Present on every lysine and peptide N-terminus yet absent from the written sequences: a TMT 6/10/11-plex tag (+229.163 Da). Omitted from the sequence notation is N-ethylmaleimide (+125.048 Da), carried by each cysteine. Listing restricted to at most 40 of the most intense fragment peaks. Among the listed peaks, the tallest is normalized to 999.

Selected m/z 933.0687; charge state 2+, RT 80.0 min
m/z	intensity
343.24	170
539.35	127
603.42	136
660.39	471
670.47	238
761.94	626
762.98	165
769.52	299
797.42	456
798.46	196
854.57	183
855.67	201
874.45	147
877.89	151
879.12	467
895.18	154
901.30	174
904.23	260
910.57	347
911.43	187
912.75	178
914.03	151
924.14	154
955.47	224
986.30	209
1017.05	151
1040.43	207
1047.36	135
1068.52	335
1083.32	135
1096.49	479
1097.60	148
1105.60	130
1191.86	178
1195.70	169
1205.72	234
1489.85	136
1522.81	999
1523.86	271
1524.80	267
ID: LPVMVWIHGGGLK (prob. 99%)
Mods: only the fixed ones | Molecular formula: C83[13C]8H147N19[15N]2O18S | Backbone bonds with an ion: 9 of 12 | Protein match: Carboxylesterase 1F (Ces1f, Q91WU0) | Neutral mass: 1864.123 Da | Order not fixed by the main ion series: P2-V3, G10-L12
Assigned peaks: b1 at 343.24, b3 at 539.35, y4 at 603.42, y5 at 660.39, b4 at 670.47, y12^2 at 761.94, b5 at 769.52, y6 at 797.42, y6 isotope at 798.46, y7 at 910.57, y7 isotope at 911.43, parent-18^2 at 924.14, b6 at 955.47, b7 at 1068.52, y8 at 1096.49, y8 isotope at 1097.60, y9 at 1195.70, b8 at 1205.72, b12 at 1489.85, y12 at 1522.81, y12 isotope at 1523.86

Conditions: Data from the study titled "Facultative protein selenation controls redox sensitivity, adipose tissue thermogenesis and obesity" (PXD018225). Source organism: Mus musculus. The digesting enzyme was trypsin. Which instrument and fragmentation? LTQ Orbitrap Velos and CID. The fragment scans are low resolution (about ±0.5 m/z).